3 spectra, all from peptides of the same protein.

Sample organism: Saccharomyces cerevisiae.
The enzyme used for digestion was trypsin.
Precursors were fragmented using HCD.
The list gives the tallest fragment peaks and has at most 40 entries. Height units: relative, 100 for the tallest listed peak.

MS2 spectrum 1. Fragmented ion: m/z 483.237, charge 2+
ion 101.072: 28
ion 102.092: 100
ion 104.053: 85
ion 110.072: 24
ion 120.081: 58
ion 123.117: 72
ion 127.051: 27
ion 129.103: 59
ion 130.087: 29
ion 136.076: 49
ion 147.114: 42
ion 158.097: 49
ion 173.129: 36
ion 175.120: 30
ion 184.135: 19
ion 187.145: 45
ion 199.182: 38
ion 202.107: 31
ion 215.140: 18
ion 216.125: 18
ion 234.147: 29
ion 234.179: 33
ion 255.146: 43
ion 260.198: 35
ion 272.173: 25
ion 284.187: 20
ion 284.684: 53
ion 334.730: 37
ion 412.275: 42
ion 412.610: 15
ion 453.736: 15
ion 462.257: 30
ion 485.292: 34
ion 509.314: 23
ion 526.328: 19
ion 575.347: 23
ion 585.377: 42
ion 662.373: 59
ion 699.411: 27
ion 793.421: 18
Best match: GDMSISDLK
Match probability: 99%
Alternatives: -
Peak annotations:
ion 101.072: 28 [?]
ion 102.092: 100 [?]
ion 104.053: 85 [Imm-M]
ion 110.072: 24 [?]
ion 120.081: 58 [?]
ion 123.117: 72 [?]
ion 127.051: 27 [?]
ion 129.103: 59 [y1-H2O]
ion 130.087: 29 [y1-NH3]
ion 136.076: 49 [?]
ion 147.114: 42 [y1]
ion 158.097: 49 [?]
ion 173.129: 36 [?]
ion 175.120: 30 [?]
ion 184.135: 19 [?]
ion 187.145: 45 [?]
ion 199.182: 38 [?]
ion 202.107: 31 [?]
ion 215.140: 18 [?]
ion 216.125: 18 [?]
ion 234.147: 29 [?]
ion 234.179: 33 [?]
ion 255.146: 43 [?]
ion 260.198: 35 [y2]
ion 272.173: 25 [?]
ion 284.187: 20 [?]
ion 284.684: 53 [?]
ion 334.730: 37 [?]
ion 412.275: 42 [?]
ion 412.610: 15 [?]
ion 453.736: 15 [?]
ion 462.257: 30 [y4]
ion 485.292: 34 [?]
ion 509.314: 23 [?]
ion 526.328: 19 [?]
ion 575.347: 23 [y5]
ion 585.377: 42 [?]
ion 662.373: 59 [y6]
ion 699.411: 27 [?]
ion 793.421: 18 [y7]

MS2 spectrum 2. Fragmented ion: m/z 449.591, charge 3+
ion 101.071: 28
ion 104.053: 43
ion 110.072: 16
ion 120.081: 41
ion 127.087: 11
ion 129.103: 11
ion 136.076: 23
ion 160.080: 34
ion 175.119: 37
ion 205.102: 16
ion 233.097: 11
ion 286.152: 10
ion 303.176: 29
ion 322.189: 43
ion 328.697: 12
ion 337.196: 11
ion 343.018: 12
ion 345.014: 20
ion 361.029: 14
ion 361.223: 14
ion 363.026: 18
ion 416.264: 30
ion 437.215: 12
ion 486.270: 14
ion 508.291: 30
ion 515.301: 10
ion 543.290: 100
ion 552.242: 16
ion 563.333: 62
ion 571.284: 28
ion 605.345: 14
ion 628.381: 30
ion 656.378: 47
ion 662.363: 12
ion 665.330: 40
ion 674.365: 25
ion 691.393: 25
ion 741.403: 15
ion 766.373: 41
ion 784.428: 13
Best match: RLSEGLQFLQR
Match probability: 99%
Alternatives: -
Peak annotations:
ion 101.071: 28 [Imm-Q]
ion 104.053: 43 [?]
ion 110.072: 16 [?]
ion 120.081: 41 [Imm-F]
ion 127.087: 11 [b2-NH3++]
ion 129.103: 11 [?]
ion 136.076: 23 [?]
ion 160.080: 34 [?]
ion 175.119: 37 [y1]
ion 205.102: 16 [?]
ion 233.097: 11 [?]
ion 286.152: 10 [y2-NH3]
ion 303.176: 29 [y2]
ion 322.189: 43 [?]
ion 328.697: 12 [?]
ion 337.196: 11 [?]
ion 343.018: 12 [?]
ion 345.014: 20 [?]
ion 361.029: 14 [?]
ion 361.223: 14 [?]
ion 363.026: 18 [?]
ion 416.264: 30 [y3]
ion 437.215: 12 [?]
ion 486.270: 14 [b4]
ion 508.291: 30 [?]
ion 515.301: 10 [?]
ion 543.290: 100 [b5]
ion 552.242: 16 [?]
ion 563.333: 62 [y4]
ion 571.284: 28 [?]
ion 605.345: 14 [?]
ion 628.381: 30 [a6]
ion 656.378: 47 [b6]
ion 662.363: 12 [?]
ion 665.330: 40 [?]
ion 674.365: 25 [y5-NH3]
ion 691.393: 25 [y5]
ion 741.403: 15 [?]
ion 766.373: 41 [?]
ion 784.428: 13 [b7]
Probably co-isolated: ERLDGLGPFVSR (3+, m/z 449.25): y3 361.223, y4 508.291, b5 571.284, y5 605.345, y6 662.363

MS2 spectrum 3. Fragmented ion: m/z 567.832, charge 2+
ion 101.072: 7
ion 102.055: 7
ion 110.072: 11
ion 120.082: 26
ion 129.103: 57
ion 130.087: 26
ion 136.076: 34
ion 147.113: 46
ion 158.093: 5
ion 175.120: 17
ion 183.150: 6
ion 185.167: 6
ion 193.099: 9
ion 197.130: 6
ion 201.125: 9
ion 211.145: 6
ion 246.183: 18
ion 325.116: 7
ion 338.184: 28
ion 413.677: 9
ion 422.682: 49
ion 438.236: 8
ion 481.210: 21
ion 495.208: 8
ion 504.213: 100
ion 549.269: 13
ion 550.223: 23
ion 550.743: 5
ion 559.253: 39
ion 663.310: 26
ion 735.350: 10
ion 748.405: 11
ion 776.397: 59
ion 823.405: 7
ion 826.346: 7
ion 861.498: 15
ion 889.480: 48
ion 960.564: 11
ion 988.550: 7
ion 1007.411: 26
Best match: RYDDLILVK
Match probability: 99%
Alternatives: -
Peak annotations:
ion 101.072: 7 [?]
ion 102.055: 7 [?]
ion 110.072: 11 [?]
ion 120.082: 26 [?]
ion 129.103: 57 [y1-H2O]
ion 130.087: 26 [y1-NH3]
ion 136.076: 34 [Imm-Y]
ion 147.113: 46 [y1]
ion 158.093: 5 [?]
ion 175.120: 17 [?]
ion 183.150: 6 [?]
ion 185.167: 6 [?]
ion 193.099: 9 [?]
ion 197.130: 6 [?]
ion 201.125: 9 [?]
ion 211.145: 6 [?]
ion 246.183: 18 [y2]
ion 325.116: 7 [?]
ion 338.184: 28 [?]
ion 413.677: 9 [?]
ion 422.682: 49 [?]
ion 438.236: 8 [?]
ion 481.210: 21 [?]
ion 495.208: 8 [?]
ion 504.213: 100 [?]
ion 549.269: 13 [?]
ion 550.223: 23 [b4]
ion 550.743: 5 [?]
ion 559.253: 39 [?]
ion 663.310: 26 [b5]
ion 735.350: 10 [?]
ion 748.405: 11 [a6]
ion 776.397: 59 [b6]
ion 823.405: 7 [?]
ion 826.346: 7 [?]
ion 861.498: 15 [?]
ion 889.480: 48 [b7]
ion 960.564: 11 [?]
ion 988.550: 7 [b8]
ion 1007.411: 26 [?]

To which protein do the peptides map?
Glutamate--tRNA ligase, mitochondrial (MSE1, P48525).

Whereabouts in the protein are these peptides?
RYDDLILVK (220-228), GDMSISDLK (297-305), RLSEGLQFLQR (523-533).

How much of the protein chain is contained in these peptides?
Coverage = 29/536 residues = 5%.